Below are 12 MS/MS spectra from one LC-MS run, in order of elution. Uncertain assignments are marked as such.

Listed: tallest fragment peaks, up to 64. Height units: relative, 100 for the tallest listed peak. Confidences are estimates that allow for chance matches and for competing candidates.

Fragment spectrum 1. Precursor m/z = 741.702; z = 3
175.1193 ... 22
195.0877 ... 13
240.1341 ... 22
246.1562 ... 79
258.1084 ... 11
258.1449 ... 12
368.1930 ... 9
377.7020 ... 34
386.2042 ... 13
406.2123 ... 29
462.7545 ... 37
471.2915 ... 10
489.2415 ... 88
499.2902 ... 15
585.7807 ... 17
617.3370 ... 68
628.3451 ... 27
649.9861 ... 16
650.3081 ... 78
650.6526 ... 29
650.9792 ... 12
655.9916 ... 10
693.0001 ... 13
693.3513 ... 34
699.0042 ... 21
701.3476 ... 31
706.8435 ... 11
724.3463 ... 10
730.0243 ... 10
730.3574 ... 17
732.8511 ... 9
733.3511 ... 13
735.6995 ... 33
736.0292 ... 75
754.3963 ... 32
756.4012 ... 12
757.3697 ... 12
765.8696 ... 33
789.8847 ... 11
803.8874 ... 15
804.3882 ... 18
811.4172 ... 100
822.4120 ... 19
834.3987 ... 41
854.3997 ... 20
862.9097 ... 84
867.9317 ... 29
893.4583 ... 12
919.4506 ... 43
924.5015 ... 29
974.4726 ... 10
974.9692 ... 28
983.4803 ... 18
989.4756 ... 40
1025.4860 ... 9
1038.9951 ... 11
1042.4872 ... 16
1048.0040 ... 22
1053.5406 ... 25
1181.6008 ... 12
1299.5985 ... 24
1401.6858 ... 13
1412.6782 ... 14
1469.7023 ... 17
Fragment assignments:
- 175.1193: y1
- 246.1562: y2
- 489.2415: y5
- 617.3370: y6
- 754.3963: y7
- 377.7020: y7^2
- 811.4172: y8
- 406.2123: y8^2
- 924.5015: y9
- 462.7545: y9^2
- 1053.5406: y10
- 1181.6008: y11
- 1401.6858: y13
- 701.3476: y13^2
- 765.8696: y14^2
- 834.3987: y15^2
- 862.9097: y16^2
- 919.4506: y17^2
- 983.4803: y18^2
- 655.9916: y18^3
- 1048.0040: y19^2
- 699.0042: y19^3
- 258.1449: b2
- 386.2042: b3
- 499.2902: b4
- 822.4120: b7
- 1042.4872: b9
- 585.7807: b10^2
- 1299.5985: b11
- 650.3081: b11^2
- 1412.6782: b12
- 706.8435: b12^2
- 1469.7023: b13
- 803.8874: b14^2
- 867.9317: b15^2
- 989.4756: b18^2
- 854.3997: y16-17^2
- 974.4726: y18-18^2
- 974.9692: y18-17^2
- 1038.9951: y19-18^2
- 240.1341: b2-18
- 368.1930: b3-18
- 471.2915: a4
- 735.6995: prec-18^3
- 736.0292: prec-17^3
- 195.0877: internal GH
- 258.1084: internal EQ
- 804.3882: b14^2 M+1
Sequence: KEQLGHEGYQEIGHKGGEAR
Est. probability: 0.99
Close rivals: n/a

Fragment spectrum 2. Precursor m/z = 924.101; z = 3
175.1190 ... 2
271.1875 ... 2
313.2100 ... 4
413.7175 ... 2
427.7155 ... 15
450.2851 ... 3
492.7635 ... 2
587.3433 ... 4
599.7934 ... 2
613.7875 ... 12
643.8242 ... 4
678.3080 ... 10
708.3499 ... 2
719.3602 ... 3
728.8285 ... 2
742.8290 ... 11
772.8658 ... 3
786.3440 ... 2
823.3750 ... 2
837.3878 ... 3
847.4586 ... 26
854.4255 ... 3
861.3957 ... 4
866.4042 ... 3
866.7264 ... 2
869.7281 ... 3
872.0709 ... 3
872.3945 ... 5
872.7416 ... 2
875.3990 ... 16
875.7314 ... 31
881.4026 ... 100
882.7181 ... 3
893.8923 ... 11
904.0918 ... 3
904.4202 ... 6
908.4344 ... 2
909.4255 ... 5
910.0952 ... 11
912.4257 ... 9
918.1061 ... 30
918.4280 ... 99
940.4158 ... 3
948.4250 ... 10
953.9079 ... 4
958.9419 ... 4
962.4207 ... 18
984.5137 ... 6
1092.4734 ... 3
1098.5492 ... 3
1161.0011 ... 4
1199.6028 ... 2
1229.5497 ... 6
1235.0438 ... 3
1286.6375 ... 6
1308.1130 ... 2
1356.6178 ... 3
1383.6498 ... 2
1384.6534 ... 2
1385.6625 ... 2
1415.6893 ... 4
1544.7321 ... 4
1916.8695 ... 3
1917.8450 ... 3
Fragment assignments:
- 450.2851: y3
- 587.3433: y4
- 847.4586: y6
- 984.5137: y7
- 492.7635: y7^2
- 1098.5492: y8
- 1199.6028: y9
- 1286.6375: y10
- 643.8242: y10^2
- 1415.6893: y11
- 708.3499: y11^2
- 1544.7321: y12
- 772.8658: y12^2
- 837.3878: y13^2
- 1916.8695: y15
- 958.9419: y15^2
- 1229.5497: y22^2
- 872.0709: y23^3
- 313.2100: b2
- 854.4255: b9
- 427.7155: b9^2
- 613.7875: b12^2
- 678.3080: b13^2
- 742.8290: b14^2
- 786.3440: b15^2
- 893.8923: b17^2
- 962.4207: b18^2
- 1092.4734: b20^2
- 1161.0011: b21^2
- 953.9079: b18-17^2
- 918.1061: prec-18^3
- 918.4280: prec-17^3
Sequence: RRPGGGSGEGWEEESTNHPYHFRK
Est. probability: 0.99
Close rivals: n/a

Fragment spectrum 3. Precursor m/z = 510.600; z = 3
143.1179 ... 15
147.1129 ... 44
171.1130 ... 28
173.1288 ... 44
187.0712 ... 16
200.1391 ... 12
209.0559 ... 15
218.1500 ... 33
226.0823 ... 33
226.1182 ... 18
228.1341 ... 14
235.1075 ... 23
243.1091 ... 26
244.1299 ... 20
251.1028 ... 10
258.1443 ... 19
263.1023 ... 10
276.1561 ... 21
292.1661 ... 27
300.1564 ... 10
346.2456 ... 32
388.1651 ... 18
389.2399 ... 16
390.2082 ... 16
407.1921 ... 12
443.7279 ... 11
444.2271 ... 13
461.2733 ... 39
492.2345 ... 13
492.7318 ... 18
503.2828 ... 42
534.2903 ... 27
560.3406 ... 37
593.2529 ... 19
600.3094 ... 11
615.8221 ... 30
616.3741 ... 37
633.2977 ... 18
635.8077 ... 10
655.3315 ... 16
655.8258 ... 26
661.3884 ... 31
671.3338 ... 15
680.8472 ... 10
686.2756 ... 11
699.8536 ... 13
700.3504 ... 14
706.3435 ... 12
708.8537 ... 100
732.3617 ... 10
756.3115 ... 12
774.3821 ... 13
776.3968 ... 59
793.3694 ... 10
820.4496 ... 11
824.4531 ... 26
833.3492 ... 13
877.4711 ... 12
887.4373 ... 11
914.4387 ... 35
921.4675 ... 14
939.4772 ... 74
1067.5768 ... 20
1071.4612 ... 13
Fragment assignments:
- 147.1129: y1
- 218.1500: y2
- 346.2456: y3
- 461.2733: y4
- 560.3406: y5
- 661.3884: y6
- 824.4531: y7
- 939.4772: y8
- 1067.5768: y9
- 534.2903: y9^2
- 615.8221: y10^2
- 708.8537: y12^2
- 171.1130: b2
- 300.1564: b3
- 706.3435: b6
- 200.1391: y2-18
- 921.4675: y8-18
- 671.3338: y11-18^2
- 699.8536: y12-18^2
- 143.1179: a2
- 187.0712: internal GE
- 244.1299: internal KD
- 292.1661: internal YK
- 407.1921: internal YKD
- 700.3504: y12-18^2 M+1
Sequence: LGEYKDYTVDKAK
Est. probability: 0.99
Close rivals: n/a

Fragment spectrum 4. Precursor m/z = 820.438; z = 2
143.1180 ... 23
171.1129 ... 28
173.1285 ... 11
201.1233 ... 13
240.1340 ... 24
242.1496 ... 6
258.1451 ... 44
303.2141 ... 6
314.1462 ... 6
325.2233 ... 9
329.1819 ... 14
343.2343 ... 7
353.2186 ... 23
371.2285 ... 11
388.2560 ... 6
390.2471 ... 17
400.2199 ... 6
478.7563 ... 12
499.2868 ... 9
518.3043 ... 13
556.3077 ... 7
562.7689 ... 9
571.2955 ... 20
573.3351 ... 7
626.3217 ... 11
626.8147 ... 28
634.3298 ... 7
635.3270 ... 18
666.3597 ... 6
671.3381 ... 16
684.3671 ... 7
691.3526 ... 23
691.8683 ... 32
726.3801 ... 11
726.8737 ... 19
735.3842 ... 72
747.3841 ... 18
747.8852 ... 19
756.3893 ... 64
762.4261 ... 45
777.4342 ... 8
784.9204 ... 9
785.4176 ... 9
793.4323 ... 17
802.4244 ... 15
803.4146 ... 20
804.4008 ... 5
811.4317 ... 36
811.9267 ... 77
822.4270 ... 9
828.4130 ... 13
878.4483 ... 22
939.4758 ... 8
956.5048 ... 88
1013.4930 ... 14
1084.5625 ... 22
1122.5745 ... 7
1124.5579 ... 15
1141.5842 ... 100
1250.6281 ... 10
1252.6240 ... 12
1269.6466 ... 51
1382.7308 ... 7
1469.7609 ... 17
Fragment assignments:
- 303.2141: y2
- 390.2471: y3
- 518.3043: y4
- 762.4261: y6
- 956.5048: y8
- 478.7563: y8^2
- 1084.5625: y9
- 1141.5842: y10
- 571.2955: y10^2
- 1269.6466: y11
- 635.3270: y11^2
- 1382.7308: y12
- 691.8683: y12^2
- 1469.7609: y13
- 735.3842: y13^2
- 784.9204: y14^2
- 171.1129: b2
- 258.1451: b3
- 371.2285: b4
- 499.2868: b5
- 556.3077: b6
- 684.3671: b7
- 878.4483: b9
- 1122.5745: b11
- 1250.6281: b12
- 747.3841: b14^2
- 802.4244: y7-17
- 939.4758: y8-17
- 1124.5579: y10-17
- 1252.6240: y11-17
- 626.3217: y11-18^2
- 626.8147: y11-17^2
- 726.3801: y13-18^2
- 726.8737: y13-17^2
- 240.1340: b3-18
- 353.2186: b4-18
- 666.3597: b7-18
- 803.4146: b8-18
- 804.4008: b8-17
- 143.1180: a2
- 343.2343: a4
- 811.4317: prec-18^2
- 811.9267: prec-17^2
- 173.1285: internal SL-28
- 201.1233: internal SL
- 242.1496: internal LQ
- 314.1462: internal QGQ
- 329.1819: internal SLQ
- 747.8852: b14^2 M+1
- 785.4176: y14^2 M+1
Sequence: AVSLQGQHGPFQSRK
Est. probability: 0.99
Close rivals: n/a

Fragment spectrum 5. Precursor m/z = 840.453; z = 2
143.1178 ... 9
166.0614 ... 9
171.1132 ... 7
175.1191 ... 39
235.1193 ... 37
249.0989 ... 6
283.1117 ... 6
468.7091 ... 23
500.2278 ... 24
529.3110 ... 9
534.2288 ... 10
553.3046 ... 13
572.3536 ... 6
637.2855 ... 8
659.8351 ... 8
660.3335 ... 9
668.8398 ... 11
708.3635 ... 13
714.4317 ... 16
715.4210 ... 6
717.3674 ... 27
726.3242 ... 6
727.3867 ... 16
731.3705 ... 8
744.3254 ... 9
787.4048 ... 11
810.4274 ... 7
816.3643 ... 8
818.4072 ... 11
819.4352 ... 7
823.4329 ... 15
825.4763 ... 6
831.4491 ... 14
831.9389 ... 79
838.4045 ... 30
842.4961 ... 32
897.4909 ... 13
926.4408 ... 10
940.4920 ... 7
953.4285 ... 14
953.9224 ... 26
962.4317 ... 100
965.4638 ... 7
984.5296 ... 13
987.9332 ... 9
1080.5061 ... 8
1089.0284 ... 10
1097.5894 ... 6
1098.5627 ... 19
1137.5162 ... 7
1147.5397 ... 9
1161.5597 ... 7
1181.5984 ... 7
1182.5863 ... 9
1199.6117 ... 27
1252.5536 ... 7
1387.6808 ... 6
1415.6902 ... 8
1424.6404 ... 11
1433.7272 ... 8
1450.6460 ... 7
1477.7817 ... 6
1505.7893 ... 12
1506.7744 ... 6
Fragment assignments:
- 175.1191: y1
- 572.3536: y5
- 842.4961: y7
- 838.4045: b7
- 1505.7893: b13
- 825.4763: y7-17
- 940.4920: y8-17
- 1477.7817: a13
- 831.4491: prec-18^2
- 831.9389: prec-17^2
Sequence: (pyro)-QLQNQKDNRGNIIR
Est. probability: 0.60
Close rivals: other 0.40

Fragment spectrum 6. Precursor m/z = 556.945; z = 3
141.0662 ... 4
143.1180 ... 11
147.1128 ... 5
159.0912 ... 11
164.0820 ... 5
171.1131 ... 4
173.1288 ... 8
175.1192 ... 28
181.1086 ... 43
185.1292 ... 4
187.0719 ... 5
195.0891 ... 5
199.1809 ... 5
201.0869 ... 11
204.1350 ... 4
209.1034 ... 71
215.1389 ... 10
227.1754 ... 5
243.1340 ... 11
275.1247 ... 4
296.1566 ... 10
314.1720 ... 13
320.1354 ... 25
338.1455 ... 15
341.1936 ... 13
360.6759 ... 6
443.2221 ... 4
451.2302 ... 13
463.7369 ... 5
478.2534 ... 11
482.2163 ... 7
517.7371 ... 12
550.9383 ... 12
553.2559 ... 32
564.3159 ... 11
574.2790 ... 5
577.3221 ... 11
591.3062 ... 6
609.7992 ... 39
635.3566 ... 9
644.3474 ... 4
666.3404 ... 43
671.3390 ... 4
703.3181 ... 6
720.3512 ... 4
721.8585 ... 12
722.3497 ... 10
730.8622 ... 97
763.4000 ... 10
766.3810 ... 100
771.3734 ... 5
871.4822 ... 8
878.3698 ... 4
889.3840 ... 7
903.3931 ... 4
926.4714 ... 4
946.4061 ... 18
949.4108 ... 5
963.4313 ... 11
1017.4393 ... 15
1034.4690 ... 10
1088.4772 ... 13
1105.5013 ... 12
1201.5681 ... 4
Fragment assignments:
- 175.1192: y1
- 591.3062: y4
- 296.1566: y4^2
- 720.3512: y5
- 360.6759: y5^2
- 963.4313: y8
- 482.2163: y8^2
- 1034.4690: y9
- 517.7371: y9^2
- 1105.5013: y10
- 553.2559: y10^2
- 609.7992: y11^2
- 666.3404: y12^2
- 730.8622: y13^2
- 766.3810: y14^2
- 209.1034: b2
- 338.1455: b3
- 451.2302: b4
- 564.3159: b5
- 635.3566: b6
- 574.2790: y4-17
- 703.3181: y5-17
- 889.3840: y7-17
- 946.4061: y8-17
- 1017.4393: y9-17
- 1088.4772: y10-17
- 1201.5681: y11-17
- 721.8585: y13-18^2
- 722.3497: y13-17^2
- 320.1354: b3-18
- 181.1086: a2
- 550.9383: prec-18^3
- 185.1292: internal LA
- 187.0719: internal GE
- 199.1809: internal LL-28
- 201.0869: internal AE
- 215.1389: internal EL-28
- 227.1754: internal LL
- 243.1340: internal EL
- 314.1720: internal AEL
Sequence: HAELLAAGGEEMRER
Est. probability: 0.99
Close rivals: n/a

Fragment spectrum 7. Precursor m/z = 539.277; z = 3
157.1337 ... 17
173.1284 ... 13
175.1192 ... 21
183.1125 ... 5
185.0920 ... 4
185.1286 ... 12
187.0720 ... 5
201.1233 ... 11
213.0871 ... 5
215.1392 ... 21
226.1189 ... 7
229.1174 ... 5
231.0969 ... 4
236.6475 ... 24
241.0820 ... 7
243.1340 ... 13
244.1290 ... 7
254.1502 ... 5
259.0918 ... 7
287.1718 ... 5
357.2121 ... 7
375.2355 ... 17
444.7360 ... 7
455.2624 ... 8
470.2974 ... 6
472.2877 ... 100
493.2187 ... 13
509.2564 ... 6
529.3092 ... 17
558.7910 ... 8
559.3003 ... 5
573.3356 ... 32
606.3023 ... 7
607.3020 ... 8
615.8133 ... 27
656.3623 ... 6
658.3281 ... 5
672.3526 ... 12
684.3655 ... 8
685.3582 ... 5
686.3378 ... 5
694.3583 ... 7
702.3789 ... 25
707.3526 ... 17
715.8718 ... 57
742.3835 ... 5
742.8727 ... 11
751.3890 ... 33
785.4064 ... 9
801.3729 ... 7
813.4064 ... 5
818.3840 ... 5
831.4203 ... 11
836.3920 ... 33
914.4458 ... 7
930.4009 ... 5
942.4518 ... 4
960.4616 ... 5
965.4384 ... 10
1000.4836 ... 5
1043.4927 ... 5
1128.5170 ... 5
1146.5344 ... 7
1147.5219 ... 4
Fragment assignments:
- 175.1192: y1
- 375.2355: y3
- 472.2877: y4
- 236.6475: y4^2
- 573.3356: y5
- 287.1718: y5^2
- 702.3789: y6
- 831.4203: y7
- 960.4616: y8
- 1146.5344: y10
- 694.3583: y12^2
- 229.1174: b2
- 357.2121: b3
- 470.2974: b4
- 656.3623: b6
- 785.4064: b7
- 914.4458: b8
- 1043.4927: b9
- 455.2624: y4-17
- 684.3655: y6-18
- 685.3582: y6-17
- 813.4064: y7-18
- 942.4518: y8-18
- 1128.5170: y10-18
- 742.8727: y13-18^2
- 201.1233: a2
- 185.0920: internal PS
- 187.0720: internal GE
- 213.0871: internal ET-18
- 231.0969: internal ET
- 241.0820: internal EE-18
- 244.1290: internal DK
- 259.0918: internal EE
Sequence: LDKLGEEEETPSIR
Est. probability: 0.99
Close rivals: n/a

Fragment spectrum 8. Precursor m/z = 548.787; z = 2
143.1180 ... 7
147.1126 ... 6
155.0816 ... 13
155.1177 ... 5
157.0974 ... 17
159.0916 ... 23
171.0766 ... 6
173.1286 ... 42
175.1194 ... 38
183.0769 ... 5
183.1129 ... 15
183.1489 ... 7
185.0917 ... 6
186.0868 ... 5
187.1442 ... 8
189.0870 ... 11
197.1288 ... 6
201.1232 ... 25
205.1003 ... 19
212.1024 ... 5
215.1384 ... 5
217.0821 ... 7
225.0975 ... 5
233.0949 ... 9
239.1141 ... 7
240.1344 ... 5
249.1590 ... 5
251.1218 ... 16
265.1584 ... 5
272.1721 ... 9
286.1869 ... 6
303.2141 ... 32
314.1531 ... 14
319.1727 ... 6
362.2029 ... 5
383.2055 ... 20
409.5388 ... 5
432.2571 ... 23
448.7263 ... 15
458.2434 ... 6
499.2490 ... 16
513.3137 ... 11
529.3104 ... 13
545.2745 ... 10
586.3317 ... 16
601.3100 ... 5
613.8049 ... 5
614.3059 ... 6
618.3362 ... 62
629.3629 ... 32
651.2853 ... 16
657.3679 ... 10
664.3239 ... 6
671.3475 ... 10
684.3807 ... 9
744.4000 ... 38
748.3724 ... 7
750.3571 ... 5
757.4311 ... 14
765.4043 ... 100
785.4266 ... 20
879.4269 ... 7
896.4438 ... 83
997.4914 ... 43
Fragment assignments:
- 175.1194: y1
- 303.2141: y2
- 432.2571: y3
- 618.3362: y4
- 765.4043: y5
- 383.2055: y5^2
- 896.4438: y6
- 448.7263: y6^2
- 997.4914: y7
- 499.2490: y7^2
- 201.1232: b2
- 286.1869: y2-17
- 601.3100: y4-17
- 748.3724: y5-17
- 183.1129: b2-18
- 314.1531: b3-18
- 173.1286: a2
- 205.1003: internal TM-28
- 233.0949: internal TM
- 159.0916: imm. W
Sequence: VTMFWEKR
Est. probability: 0.99
Close rivals: n/a

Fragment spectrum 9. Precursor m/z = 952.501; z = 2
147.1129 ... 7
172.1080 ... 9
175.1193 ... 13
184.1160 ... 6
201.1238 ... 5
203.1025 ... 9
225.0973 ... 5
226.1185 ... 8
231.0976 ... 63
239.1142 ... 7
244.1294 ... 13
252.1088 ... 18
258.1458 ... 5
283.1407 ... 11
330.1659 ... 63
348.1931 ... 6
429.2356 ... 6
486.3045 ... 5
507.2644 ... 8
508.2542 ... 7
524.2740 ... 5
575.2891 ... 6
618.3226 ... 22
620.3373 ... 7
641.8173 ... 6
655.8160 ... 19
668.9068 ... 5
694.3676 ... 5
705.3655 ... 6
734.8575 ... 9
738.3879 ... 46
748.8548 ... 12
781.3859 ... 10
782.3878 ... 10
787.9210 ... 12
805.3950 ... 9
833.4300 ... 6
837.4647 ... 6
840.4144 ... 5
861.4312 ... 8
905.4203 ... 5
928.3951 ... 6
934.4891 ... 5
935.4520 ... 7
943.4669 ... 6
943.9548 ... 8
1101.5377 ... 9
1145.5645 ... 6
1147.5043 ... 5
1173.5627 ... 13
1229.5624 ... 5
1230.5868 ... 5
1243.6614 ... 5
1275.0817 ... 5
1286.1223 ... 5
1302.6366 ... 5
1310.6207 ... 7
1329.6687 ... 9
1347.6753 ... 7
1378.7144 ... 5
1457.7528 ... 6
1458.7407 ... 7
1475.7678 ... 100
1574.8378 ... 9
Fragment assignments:
- 147.1129: y1
- 524.2740: y4
- 1378.7144: y12
- 1475.7678: y13
- 738.3879: y13^2
- 1574.8378: y14
- 787.9210: y14^2
- 231.0976: b2
- 330.1659: b3
- 429.2356: b4
- 258.1458: y2-18
- 1457.7528: y13-18
- 1458.7407: y13-17
- 203.1025: a2
Sequence: TEVVPTC(cam)GRPLGLTFEK
Est. probability: 0.90
Close rivals: n/a

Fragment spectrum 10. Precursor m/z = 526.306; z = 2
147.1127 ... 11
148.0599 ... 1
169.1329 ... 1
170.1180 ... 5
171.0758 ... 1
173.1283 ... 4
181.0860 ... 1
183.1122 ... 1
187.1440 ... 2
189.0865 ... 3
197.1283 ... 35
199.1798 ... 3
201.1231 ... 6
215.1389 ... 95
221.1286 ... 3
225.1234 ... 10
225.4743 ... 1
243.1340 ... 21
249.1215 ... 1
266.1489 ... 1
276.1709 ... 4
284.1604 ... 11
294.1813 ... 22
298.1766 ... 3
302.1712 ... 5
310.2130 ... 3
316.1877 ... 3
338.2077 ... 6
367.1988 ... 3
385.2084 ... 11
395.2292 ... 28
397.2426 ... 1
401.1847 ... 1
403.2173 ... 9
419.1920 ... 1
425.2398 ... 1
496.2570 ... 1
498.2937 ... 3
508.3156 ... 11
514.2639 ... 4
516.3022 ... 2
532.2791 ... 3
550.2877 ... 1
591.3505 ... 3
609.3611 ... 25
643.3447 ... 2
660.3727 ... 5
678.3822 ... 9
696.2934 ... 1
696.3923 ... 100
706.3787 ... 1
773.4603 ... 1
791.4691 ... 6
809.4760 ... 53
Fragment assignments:
- 147.1127: y1
- 294.1813: y2
- 395.2292: y3
- 508.3156: y4
- 609.3611: y5
- 696.3923: y6
- 809.4760: y7
- 243.1340: b2
- 276.1709: y2-18
- 591.3505: y5-18
- 678.3822: y6-18
- 791.4691: y7-18
- 225.1234: b2-18
- 338.2077: b3-18
- 425.2398: b4-18
- 215.1389: a2
- 171.0758: internal ST-18
- 173.1283: internal IS-28
- 183.1122: internal IS-18
- 189.0865: internal ST
- 201.1231: internal IS
- 221.1286: internal TF-28
- 249.1215: internal TF
- 284.1604: internal IST-18
- 298.1766: internal TLT-18
- 302.1712: internal IST
- 316.1877: internal TLT
- 403.2173: internal STLT
Sequence: EIISTLTFK
Est. probability: 0.99
Close rivals: n/a

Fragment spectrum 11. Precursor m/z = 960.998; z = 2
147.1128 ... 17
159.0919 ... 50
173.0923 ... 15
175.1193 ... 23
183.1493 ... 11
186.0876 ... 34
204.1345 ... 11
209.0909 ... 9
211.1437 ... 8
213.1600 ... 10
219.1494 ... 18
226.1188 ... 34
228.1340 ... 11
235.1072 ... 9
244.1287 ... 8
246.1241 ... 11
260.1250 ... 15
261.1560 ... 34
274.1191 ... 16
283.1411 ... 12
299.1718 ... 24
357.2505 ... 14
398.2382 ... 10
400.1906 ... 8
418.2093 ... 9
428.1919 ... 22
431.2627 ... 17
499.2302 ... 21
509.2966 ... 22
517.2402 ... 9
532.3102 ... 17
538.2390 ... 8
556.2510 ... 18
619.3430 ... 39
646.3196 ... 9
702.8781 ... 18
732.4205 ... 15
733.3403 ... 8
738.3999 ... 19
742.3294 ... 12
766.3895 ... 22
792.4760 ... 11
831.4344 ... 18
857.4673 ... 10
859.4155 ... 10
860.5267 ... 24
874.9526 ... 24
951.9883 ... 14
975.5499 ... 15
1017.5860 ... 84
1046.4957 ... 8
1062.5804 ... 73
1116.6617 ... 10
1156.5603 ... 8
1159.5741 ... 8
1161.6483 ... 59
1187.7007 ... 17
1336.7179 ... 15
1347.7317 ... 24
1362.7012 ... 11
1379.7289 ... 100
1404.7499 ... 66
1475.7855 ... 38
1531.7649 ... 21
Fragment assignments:
- 147.1128: y1
- 204.1345: y2
- 261.1560: y3
- 431.2627: y5
- 532.3102: y6
- 619.3430: y7
- 732.4205: y8
- 860.5267: y9
- 975.5499: y10
- 1062.5804: y11
- 1161.6483: y12
- 1347.7317: y13
- 1404.7499: y14
- 702.8781: y14^2
- 1475.7855: y15
- 738.3999: y15^2
- 831.4344: y16^2
- 874.9526: y17^2
- 173.0923: b2
- 260.1250: b3
- 517.2402: b5
- 859.4155: b8
- 244.1287: y3-17
- 428.1919: b4-18
- 499.2302: b5-18
- 556.2510: b6-18
- 742.3294: b7-18
- 951.9883: prec-18^2
- 228.1340: internal GLG
- 246.1241: internal SW-28
- 274.1191: internal SW
- 159.0919: imm. W
Sequence: TASWAGWVSDKISTGLGGK
Est. probability: 0.99
Close rivals: n/a

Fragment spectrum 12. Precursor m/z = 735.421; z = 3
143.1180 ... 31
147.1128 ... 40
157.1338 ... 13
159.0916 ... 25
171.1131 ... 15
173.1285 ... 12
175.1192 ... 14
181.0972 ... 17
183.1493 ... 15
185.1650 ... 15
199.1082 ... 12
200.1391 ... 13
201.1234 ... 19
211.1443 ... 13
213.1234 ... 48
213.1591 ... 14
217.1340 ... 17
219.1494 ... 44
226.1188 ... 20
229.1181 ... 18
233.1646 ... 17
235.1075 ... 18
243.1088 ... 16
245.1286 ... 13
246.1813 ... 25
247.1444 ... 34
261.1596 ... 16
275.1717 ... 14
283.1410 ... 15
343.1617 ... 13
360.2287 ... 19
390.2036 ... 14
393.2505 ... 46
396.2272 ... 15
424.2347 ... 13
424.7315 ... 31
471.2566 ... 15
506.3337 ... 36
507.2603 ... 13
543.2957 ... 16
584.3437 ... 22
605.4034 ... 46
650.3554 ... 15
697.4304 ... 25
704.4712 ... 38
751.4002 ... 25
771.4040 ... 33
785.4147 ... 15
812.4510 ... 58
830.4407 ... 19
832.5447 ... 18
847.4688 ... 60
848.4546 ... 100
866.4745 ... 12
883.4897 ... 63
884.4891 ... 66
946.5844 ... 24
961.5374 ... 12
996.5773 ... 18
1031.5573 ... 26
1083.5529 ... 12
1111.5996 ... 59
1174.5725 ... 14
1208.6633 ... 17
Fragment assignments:
- 147.1128: y1
- 246.1813: y2
- 393.2505: y3
- 506.3337: y4
- 605.4034: y5
- 704.4712: y6
- 1208.6633: y10
- 471.2566: b4
- 584.3437: b5
- 697.4304: b6
- 812.4510: b7
- 883.4897: b8
- 996.5773: b9
- 1111.5996: b10
- 343.1617: internal LND
- 360.2287: internal VIF
- 884.4891: b8 M+1
Sequence: KLNDLLDALDFNQVVIFVK
Est. probability: 0.99
Close rivals: n/a

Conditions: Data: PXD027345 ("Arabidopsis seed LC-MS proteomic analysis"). Taxon: Arabidopsis thaliana. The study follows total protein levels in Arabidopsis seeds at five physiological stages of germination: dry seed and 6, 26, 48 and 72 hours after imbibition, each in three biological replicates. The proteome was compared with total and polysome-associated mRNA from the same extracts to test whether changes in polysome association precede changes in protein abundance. Conditions of this sample: strain: Columbia-0; material: germinating seeds; genotype: wild type; extract: total protein, chloroform/methanol precipitation, tryptic digest. Peptides were produced with trypsin as the protease. Measured on Q Exactive HF (HCD).